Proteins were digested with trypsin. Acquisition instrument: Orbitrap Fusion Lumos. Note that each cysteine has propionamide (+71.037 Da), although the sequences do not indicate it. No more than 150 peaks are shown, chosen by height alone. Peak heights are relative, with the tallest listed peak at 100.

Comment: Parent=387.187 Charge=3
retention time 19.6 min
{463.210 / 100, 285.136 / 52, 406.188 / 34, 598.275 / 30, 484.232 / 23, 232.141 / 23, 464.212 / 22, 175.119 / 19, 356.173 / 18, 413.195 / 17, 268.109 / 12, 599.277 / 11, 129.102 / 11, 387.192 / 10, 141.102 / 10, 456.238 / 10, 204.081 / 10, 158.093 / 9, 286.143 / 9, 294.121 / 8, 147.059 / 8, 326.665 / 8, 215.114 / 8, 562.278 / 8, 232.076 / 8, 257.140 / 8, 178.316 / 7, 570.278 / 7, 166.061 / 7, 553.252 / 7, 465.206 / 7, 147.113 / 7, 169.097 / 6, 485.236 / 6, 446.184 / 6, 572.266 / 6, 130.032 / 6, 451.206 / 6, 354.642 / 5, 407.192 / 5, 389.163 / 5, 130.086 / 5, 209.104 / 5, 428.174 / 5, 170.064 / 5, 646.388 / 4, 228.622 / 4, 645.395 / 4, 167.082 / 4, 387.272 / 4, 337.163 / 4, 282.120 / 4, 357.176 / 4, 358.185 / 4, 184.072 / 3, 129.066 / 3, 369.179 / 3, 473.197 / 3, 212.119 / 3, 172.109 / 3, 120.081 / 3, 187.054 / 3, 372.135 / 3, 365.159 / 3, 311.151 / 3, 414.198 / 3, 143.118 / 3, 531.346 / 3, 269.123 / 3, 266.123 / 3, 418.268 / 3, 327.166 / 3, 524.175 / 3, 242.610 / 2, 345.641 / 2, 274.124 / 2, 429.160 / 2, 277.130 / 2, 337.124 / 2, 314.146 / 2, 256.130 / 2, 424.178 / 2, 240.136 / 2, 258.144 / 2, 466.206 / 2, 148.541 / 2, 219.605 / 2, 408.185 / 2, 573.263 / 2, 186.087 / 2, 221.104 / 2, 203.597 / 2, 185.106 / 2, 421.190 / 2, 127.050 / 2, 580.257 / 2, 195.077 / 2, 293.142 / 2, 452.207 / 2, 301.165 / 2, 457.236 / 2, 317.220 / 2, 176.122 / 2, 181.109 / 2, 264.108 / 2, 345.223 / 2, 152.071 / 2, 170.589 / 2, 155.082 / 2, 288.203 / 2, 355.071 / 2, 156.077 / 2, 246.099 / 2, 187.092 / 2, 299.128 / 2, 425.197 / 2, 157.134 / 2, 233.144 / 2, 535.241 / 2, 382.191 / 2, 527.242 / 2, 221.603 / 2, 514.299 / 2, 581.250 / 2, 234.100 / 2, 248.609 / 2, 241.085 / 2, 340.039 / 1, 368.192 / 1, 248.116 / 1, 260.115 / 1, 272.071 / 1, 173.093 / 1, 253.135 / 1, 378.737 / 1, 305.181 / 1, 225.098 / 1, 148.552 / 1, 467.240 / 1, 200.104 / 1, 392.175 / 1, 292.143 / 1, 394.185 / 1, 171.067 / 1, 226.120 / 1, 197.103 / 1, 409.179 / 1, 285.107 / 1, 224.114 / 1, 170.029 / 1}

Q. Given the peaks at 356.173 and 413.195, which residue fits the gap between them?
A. Subtraction gives 57.022, which matches the residue mass of glycine (G) (57.021).

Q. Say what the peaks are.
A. 175.119 -> y1 +R | 232.141 -> y2 +G | 406.188 -> y3 +C | 203.597 -> y3^2 | 463.210 -> y4 +G | 562.278 -> y5 +V | 285.136 -> b2 +FH | 356.173 -> b3 +A | 413.195 -> b4 +G | 484.232 -> b5 +A | 598.275 -> b6 +N | 158.093 -> y1-17 | 215.114 -> y2-17 | 389.163 -> y3-17 | 446.184 -> y4-17 | 394.185 -> y8-17^2 | 581.250 -> b6-17 | 257.140 -> a2 | 456.238 -> a5 | 570.278 -> a6 | 129.066 -> AG internal | 181.109 -> HA-28 internal | 186.087 -> AN internal | 200.104 -> AGA internal | 204.081 -> GC-28 internal | 209.104 -> HA internal | 232.076 -> GC internal | 266.123 -> HAG internal | 314.146 -> AGAN internal | 337.163 -> HAGA internal | 120.081 -> F immonium | 176.122 -> y1 M+1 | 233.144 -> y2 M+1 | 258.144 -> a2 M+1 | 357.176 -> b3 M+1 | 407.192 -> y3 M+1 | 414.198 -> b4 M+1 | 464.212 -> y4 M+1 | 485.236 -> b5 M+1 | 599.277 -> b6 M+1

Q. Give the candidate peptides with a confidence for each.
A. FHAGANVGCGR
Confidence: almost certain, 99%

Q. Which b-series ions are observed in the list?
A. b2, b3, b4, b5 and b6.

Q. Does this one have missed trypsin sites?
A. Count: 0.